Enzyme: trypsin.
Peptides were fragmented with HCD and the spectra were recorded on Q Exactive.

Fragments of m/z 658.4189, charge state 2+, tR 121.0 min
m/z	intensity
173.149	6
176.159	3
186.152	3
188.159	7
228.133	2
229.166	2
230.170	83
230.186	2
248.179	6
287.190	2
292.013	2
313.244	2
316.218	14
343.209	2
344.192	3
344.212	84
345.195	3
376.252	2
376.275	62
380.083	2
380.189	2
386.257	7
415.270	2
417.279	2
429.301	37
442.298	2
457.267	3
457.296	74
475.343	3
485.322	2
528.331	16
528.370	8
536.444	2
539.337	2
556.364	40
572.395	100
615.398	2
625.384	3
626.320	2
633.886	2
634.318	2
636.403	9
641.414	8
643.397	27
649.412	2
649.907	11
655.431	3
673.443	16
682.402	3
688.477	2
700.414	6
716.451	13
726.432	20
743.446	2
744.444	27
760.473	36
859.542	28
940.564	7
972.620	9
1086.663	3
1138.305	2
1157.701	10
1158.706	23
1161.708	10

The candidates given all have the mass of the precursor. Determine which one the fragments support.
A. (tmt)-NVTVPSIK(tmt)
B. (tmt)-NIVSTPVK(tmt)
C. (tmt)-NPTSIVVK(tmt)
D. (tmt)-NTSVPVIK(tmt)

B. A count of matched b and y ions gives 6 for A, 13 for B, 5 for C and 4 for D.

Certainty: firm, 99%
Assigned peaks:
y3	572.395
b1	344.212
whole tag	230.170
b2	457.296
y1	376.275
b3	556.364
a2	429.301
y5	760.473
y6	859.542
b4	643.397
b5	744.444
b5-H2O	726.432
y4	673.443
a1	316.218
a5	716.451
prec-NH3++	649.907
y7	972.620
a3	528.370
b7	940.564
y2	475.343
y4-H2O	655.431
b4-H2O	625.384
prec-H2O++	649.412
y5-NH3	743.446
a4	615.398
b3-NH3	539.337